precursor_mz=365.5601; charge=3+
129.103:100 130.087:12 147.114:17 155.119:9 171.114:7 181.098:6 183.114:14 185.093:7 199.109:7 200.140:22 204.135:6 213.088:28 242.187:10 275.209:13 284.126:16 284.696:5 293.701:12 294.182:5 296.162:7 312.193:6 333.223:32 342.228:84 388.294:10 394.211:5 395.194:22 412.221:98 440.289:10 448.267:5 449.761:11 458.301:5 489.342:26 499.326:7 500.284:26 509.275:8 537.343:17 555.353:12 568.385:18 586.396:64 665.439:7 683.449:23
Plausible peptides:
* KAPDPPTLKK (confidence 99%)
Modified residues: none; Matched intensity: 90%; Cleavages seen: 7 of 9; Protein match: Myosin light chain kinase 2, skeletal/cardiac muscle (MYLK2, Q9H1R3); Organism: Homo sapiens; Precursor neutral mass: 1093.658 Da; Order not fixed by the main ion series: K1-A2, P3-D4
Marked peaks:
129.103 100 y1-H2O
130.087 12 y1-NH3
147.114 17 y1
155.119 9 unassigned
171.114 7 internal PT-CO
181.098 6 internal PT-H2O
183.114 14 b2-NH3
185.093 7 internal PD-CO
199.109 7 internal PT
200.140 22 b2
204.135 6 unassigned
213.088 28 internal PD
242.187 10 internal LK
275.209 13 y2
284.126 16 internal APD
284.696 5 y5-H2O²⁺
293.701 12 y5²⁺
294.182 5 internal PTL-H2O
296.162 7 internal PPT
312.193 6 internal PTL
333.223 32 y6-H2O²⁺
342.228 84 y6²⁺
388.294 10 y3
394.211 5 b4-H2O
395.194 22 b4-NH3
412.221 98 b4
440.289 10 internal PTLK
448.267 5 y8²⁺
449.761 11 unassigned
458.301 5 unassigned
489.342 26 y4
499.326 7 unassigned
500.284 26 unassigned
509.275 8 b5
537.343 17 internal PPTLK
555.353 12 unassigned
568.385 18 y5-H2O
586.396 64 y5
665.439 7 y6-H2O
683.449 23 y6

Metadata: Species of origin: Homo sapiens. Digestion of the proteins employed trypsin. Fragmentation | HCD.